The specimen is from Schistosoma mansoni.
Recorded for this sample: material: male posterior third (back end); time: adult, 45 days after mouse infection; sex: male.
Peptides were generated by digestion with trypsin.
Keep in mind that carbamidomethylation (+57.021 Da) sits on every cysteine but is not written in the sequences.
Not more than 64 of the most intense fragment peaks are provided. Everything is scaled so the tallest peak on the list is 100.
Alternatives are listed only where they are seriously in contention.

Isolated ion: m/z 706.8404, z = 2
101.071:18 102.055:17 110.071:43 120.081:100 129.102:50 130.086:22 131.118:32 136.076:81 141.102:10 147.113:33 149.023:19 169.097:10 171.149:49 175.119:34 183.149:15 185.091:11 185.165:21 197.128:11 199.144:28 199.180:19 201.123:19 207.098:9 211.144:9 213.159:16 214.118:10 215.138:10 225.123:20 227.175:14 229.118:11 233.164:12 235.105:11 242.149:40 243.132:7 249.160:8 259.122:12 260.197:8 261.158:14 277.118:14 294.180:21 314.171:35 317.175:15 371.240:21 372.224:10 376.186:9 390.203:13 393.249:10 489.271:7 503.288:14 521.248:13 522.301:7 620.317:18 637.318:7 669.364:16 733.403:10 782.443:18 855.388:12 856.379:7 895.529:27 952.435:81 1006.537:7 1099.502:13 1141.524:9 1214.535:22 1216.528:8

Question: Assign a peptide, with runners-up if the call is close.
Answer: VVDFPSMMSLMR
Estimated probability: 0.99
Lower-ranked matches: n/a

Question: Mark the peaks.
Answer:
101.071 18 unassigned
102.055 17 unassigned
110.071 43 unassigned
120.081 100 imm. F
129.102 50 unassigned
130.086 22 unassigned
131.118 32 unassigned
136.076 81 unassigned
141.102 10 unassigned
147.113 33 unassigned
149.023 19 unassigned
169.097 10 unassigned
171.149 49 a2
175.119 34 y1
183.149 15 unassigned
185.091 11 unassigned
185.165 21 unassigned
197.128 11 unassigned
199.144 28 b2
199.180 19 unassigned
201.123 19 unassigned
207.098 9 unassigned
211.144 9 unassigned
213.159 16 unassigned
214.118 10 unassigned
215.138 10 unassigned
225.123 20 unassigned
227.175 14 unassigned
229.118 11 unassigned
233.164 12 unassigned
235.105 11 unassigned
242.149 40 unassigned
243.132 7 unassigned
249.160 8 unassigned
259.122 12 unassigned
260.197 8 unassigned
261.158 14 unassigned
277.118 14 unassigned
294.180 21 unassigned
314.171 35 b3
317.175 15 unassigned
371.240 21 unassigned
372.224 10 unassigned
376.186 9 unassigned
390.203 13 unassigned
393.249 10 unassigned
489.271 7 unassigned
503.288 14 unassigned
521.248 13 unassigned
522.301 7 unassigned
620.317 18 unassigned
637.318 7 y5
669.364 16 unassigned
733.403 10 unassigned
782.443 18 unassigned
855.388 12 y7
856.379 7 unassigned
895.529 27 unassigned
952.435 81 y8
1006.537 7 unassigned
1099.502 13 y9
1141.524 9 unassigned
1214.535 22 y10
1216.528 8 unassigned

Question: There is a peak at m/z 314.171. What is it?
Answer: The m/z 314.171 peak is b3, meaning the first 3 residues (VVD), charge 1+.

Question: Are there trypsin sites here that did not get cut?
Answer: No, none.

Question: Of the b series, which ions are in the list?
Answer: b2 and b3.

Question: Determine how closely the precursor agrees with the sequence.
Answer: That is an error of 0.0 ppm, since the calculated m/z is 706.8404.